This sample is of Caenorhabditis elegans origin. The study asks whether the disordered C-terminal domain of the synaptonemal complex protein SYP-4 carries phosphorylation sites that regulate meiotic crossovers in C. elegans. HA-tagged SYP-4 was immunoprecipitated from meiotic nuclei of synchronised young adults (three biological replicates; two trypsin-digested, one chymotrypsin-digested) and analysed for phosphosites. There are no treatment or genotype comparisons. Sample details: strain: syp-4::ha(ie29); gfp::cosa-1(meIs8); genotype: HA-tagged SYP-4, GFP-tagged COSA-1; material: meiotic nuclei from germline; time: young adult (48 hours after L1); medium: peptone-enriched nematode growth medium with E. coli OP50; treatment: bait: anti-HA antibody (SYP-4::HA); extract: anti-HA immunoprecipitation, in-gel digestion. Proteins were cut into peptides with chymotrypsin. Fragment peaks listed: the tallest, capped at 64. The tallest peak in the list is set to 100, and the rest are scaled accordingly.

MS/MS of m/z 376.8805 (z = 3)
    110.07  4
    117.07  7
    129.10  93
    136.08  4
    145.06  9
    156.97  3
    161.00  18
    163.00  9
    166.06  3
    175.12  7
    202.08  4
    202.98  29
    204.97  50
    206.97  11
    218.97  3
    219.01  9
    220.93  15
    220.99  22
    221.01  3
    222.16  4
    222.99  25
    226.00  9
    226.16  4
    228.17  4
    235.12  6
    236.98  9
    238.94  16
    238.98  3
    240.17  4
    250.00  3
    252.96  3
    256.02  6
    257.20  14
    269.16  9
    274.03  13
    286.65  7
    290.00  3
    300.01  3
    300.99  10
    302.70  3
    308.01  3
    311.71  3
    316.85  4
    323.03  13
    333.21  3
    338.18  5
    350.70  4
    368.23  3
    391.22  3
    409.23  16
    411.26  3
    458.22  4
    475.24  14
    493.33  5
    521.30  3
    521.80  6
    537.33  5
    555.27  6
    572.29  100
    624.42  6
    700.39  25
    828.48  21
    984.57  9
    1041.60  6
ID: SGGVKKPHRY
Confidence: 99%
Mass error: -0.3 ppm; Intensity explained: 32%; Bonds covered: 8 of 9; Neutral mass: 1127.620 Da; Specificity: one end was not made by the enzyme
Fragment matches: y2 338.18, y3 475.24, y4 572.29, y4++ 286.65, y5 700.39, y5++ 350.70, y6 828.48, y8 984.57, y9 1041.60, y9++ 521.30, b2 145.06, b3 202.08, y3-NH3 458.22, y4-NH3 555.27, a2 117.07, internal PHR 391.22, immonium H 110.07, immonium Y 136.08